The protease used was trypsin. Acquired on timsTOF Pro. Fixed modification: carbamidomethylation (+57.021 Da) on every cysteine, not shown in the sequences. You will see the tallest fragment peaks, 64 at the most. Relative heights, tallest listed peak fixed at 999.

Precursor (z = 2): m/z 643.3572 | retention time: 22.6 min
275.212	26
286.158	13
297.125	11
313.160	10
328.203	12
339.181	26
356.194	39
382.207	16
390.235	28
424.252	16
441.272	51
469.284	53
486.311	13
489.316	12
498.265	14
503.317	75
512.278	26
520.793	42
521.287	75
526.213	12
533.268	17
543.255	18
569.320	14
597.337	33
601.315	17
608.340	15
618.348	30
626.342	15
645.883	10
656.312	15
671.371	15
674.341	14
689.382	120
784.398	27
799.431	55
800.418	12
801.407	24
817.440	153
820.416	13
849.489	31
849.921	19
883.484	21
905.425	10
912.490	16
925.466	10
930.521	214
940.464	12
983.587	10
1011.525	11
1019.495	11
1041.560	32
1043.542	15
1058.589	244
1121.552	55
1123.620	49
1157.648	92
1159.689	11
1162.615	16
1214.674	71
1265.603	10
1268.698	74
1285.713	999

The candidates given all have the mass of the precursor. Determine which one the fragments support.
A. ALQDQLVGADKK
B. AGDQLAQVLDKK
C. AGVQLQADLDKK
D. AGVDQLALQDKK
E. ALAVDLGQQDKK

C: AGVQLQADLDKK. Matched b and y ions: 4 for A, 6 for B, 14 for C, 6 for D and 4 for E.

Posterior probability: 0.99
Annotation: parent = 1285.71, y9 = 1058.59, y8 = 930.52, y7 = 817.44, y6 = 689.38, y10 = 1157.65, y4 = 503.32, y9-NH3²⁺ = 521.29, y11 = 1214.67, y7-H2O = 799.43, b5 = 469.28, y9-H2O²⁺ = 520.79, b4 = 356.19, b6 = 597.34, y9-NH3 = 1041.56, y5 = 618.35, y3 = 390.24, y2 = 275.21, y5-NH3 = 601.32, y6-H2O = 671.37, y7-NH3 = 800.42, b10 = 1011.53